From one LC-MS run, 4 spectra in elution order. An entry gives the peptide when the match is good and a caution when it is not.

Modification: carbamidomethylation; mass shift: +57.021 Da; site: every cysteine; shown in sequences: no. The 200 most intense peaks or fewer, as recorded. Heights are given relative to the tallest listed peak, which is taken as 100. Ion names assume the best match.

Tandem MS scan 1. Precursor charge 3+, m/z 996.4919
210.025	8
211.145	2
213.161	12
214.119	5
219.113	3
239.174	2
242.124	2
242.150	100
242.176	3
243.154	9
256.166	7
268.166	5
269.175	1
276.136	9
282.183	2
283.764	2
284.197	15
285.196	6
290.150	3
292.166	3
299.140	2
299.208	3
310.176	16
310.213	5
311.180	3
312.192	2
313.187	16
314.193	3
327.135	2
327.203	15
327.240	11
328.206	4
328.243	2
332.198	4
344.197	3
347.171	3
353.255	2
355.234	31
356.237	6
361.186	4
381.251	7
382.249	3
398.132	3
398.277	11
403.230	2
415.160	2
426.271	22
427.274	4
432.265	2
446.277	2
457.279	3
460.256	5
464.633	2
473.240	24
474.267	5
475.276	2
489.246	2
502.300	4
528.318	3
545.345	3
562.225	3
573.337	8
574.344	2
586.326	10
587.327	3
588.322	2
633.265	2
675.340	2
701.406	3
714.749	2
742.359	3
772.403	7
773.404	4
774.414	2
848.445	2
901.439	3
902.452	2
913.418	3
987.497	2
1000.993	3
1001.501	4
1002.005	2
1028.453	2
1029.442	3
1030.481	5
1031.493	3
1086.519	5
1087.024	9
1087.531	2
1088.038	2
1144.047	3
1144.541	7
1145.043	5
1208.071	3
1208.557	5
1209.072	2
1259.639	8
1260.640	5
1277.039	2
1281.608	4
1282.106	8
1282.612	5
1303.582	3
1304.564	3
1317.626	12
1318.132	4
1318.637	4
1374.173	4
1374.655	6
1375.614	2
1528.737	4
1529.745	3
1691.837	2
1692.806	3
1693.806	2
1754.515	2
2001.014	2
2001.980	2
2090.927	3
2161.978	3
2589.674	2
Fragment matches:
mz,ion
310.176,y2 +YK
473.240,y3 +Y
586.326,y4 +L
772.403,y5 +W
901.439,y6 +E
1030.481,y7 +E
1259.639,y9 +TK
1374.655,y10 +D
2001.014,y15
1000.993,y15^2
1086.519,y17^2 +GN
1144.047,y18^2 +N(+0.98)
1208.071,y19^2 +Q
1281.608,y20^2 +F
242.150,b3 +AAV
355.234,b4 +L
426.271,b5 +A
573.337,b6 +F
701.406,b7 +Q
987.497,b10 +N(+0.98)GN
292.166,y2-H2O
327.240,a4
398.277,a5
545.345,a6
213.161,int(VL)
219.113,int(AF)
276.136,int(FQ)
284.197,int(AVL)
299.140,int(YY-CO)
327.135,int(YY)
332.198,int(LAF)
347.171,int(AFQ)
415.160,int(QN(+0.98)GN)
460.256,int(LAFQ)
243.154,b3+i
311.180,y2+i
328.243,a4+i
356.237,b4+i
427.274,b5+i
574.344,b6+i
587.327,y4+i
773.404,y5+i
774.414,y5+2i
1001.501,y15^2+i
1002.005,y15^2+2i
1031.493,y7+i
1087.024,y17^2+i
1087.531,y17^2+2i
1088.038,y17^2+3i
1144.541,y18^2+i
1145.043,y18^2+2i
1260.640,y9+i
1282.106,y20^2+i
1282.612,y20^2+2i
Assignment: AAVLAFQN(+0.98)GNPPERFDTKEEWLYYK
Certainty: 0.90
Could also be: AAVLAFQNGN(+0.98)PPERFDTKEEWLYYK (0.10)
Localization is not certain.
PTMs: deamidation on N8
Formula: C139H199N33O41
Precursor mass error: +1.3 ppm
Explained intensity: 65%
Protein: Small ribosomal subunit protein mS41 (LtaPh_3306500, A0A640KQY2)

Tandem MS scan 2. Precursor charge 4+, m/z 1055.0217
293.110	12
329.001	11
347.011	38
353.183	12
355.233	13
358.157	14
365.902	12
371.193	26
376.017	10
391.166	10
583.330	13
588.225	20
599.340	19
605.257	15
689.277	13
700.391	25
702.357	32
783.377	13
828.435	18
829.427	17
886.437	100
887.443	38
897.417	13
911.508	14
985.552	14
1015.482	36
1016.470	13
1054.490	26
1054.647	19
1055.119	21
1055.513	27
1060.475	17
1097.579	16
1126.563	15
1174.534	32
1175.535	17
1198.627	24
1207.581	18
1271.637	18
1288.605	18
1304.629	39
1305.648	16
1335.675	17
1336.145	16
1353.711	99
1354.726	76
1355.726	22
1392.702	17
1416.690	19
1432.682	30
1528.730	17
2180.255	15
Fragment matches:
mz,ion
702.357,y7
886.437,y9 +PS
1015.482,y10 +E
1353.711,y13 +PLK
391.166,b3 +QFD
605.257,b5 +DV
1304.629,b11
1432.682,b12 +Q
1126.563,y11-NH3
1335.675,y13-H2O
588.225,b5-NH3
689.277,b6-NH3
1060.475,b9-H2O
1174.534,b10-NH3
1528.730,b13-NH3
353.183,int(QLE-H2O)
355.233,int(LLQ)
371.193,int(QLE)
887.443,y9+i
1175.535,b10-NH3+i
Assignment: QFDDVTKDELLQLEQYEESAVMHLPLKEPSPNTGASR via the M+2 peak
Certainty: 0.60
Could also be: none found

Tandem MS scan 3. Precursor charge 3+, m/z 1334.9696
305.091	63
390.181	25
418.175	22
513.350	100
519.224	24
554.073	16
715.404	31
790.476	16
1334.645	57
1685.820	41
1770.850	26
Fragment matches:
mz,ion
513.350,y4
715.404,y6 +SD
305.091,b3 +CSG
418.175,b4 +L
519.224,b5 +T
390.181,a4
Assignment: CSGLTNPLGSTESWTAAQADALAQEEANWQVSDPLRK via the M+1 peak
Certainty: 0.40
Could also be: CSGLTNPLGSTESWTAAQADALAQEEAN(+0.98)WQVSDPLRK (0.10)
The extra dalton could be deamidation or an isotope peak.

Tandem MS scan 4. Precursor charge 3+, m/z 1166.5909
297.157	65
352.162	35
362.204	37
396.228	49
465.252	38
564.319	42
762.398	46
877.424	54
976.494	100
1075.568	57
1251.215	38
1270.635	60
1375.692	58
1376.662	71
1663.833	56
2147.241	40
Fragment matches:
mz,ion
362.204,y3 +QSK
762.398,y7
877.424,y8 +D
976.494,y9 +V
1075.568,y10 +V
1375.692,y13 +NDA
352.162,b3 +GFF
465.252,b4 +L
1270.635,b11
1663.833,b15
297.157,int(APQ)
396.228,int(ANLP)
564.319,int(PAPQAV)
Assignment: GFFLNYMVANLPAPQAVSTVNDAVVDTEGLQSK via the M+2 peak
Certainty: 0.85
Could also be: none found
PTMs: none
Formula: C156H243N39O50S
Explained intensity: 82%
Protein: Phosphatidylethanolamine-binding protein (LtaPh_3218800, A0A640KQW7)

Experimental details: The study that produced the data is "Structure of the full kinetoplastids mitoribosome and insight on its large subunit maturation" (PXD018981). The study's record names Leishmania tarentolae and Trypanosoma cruzi cruzi. enzyme=trypsin. For these measurements the instrument was Q Exactive and fragmentation was done by HCD.